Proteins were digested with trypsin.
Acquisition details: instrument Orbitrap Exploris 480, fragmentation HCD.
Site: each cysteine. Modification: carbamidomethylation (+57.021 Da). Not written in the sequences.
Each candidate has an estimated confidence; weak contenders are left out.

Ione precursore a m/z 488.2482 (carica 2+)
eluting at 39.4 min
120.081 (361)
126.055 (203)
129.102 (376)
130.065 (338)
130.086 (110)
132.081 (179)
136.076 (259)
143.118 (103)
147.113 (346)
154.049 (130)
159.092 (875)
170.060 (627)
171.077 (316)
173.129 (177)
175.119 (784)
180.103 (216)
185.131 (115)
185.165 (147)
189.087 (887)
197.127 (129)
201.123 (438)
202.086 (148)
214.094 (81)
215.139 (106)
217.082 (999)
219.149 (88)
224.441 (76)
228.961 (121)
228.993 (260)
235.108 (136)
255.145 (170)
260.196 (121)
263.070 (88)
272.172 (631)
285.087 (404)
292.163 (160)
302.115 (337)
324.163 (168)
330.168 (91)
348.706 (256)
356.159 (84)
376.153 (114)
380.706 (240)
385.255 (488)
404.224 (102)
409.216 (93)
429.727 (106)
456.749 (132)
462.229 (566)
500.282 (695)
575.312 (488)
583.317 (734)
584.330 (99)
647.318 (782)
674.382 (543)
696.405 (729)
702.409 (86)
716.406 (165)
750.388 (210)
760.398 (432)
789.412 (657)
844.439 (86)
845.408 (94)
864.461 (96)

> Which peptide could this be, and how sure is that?
WDVISAER (prob. 98%)

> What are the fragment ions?
ion	m/z
y1 +R	175.119
y4 +SAE	462.229
y5 +I	575.312
y6 +V	674.382
y7 +D	789.412
b2 +WD	302.115
W immonium	159.092